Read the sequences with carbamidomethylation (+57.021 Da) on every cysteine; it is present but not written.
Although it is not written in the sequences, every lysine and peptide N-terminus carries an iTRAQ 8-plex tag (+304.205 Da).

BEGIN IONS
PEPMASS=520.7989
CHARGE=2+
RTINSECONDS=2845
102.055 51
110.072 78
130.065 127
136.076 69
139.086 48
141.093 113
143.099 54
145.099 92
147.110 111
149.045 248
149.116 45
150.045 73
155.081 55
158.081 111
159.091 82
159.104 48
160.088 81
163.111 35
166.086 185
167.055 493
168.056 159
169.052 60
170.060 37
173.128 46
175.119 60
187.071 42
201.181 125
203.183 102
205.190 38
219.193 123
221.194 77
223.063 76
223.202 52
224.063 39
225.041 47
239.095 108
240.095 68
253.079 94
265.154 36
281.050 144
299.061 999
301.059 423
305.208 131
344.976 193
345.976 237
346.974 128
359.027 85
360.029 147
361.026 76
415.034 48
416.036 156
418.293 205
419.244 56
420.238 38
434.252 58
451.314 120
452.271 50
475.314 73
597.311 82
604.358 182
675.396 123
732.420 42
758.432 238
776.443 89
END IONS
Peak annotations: 166.086: y(1); 265.154: y(2); 418.293: b(1); 475.314: b(2); 604.358: b(3); 675.396: b(4); 776.443: b(5); 758.432: b(5)-H2O; 102.055: immonium E
First choice: LGEATVF
Reliability: fair

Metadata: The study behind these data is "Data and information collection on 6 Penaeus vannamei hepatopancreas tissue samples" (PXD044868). Sample organism: Penaeus vannamei. Experimental condition: material: hepatopancreas; treatment: white spot syndrome virus infection; time: 12 h post infection. Digestion enzyme: trypsin. The mass spectrometer used for acquisition was Q Exactive HF.